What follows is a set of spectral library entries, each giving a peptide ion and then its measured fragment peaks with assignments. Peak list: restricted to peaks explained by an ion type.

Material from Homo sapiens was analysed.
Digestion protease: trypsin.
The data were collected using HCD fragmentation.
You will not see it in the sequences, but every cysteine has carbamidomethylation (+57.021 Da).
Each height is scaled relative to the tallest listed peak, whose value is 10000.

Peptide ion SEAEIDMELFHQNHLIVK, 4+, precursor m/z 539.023
173.092   4910 = EA-CO internal
189.087   10000 = a2
201.087   4902 = EA internal
201.123   1989 = ID-CO internal
217.082   7134 = b2
229.118   2275 = ID internal
246.181   2476 = y2
288.118   1493 = b3
359.264   1179 = y3
494.789   1711 = y8²⁺
624.867   1829 = y10²⁺
689.383   1737 = y11²⁺
754.904   3586 = y12²⁺
812.420   5635 = y13²⁺
851.506   1443 = y7
868.960   3320 = y14²⁺
988.568   1654 = y8
1135.637   1344 = y9
Probability: 99%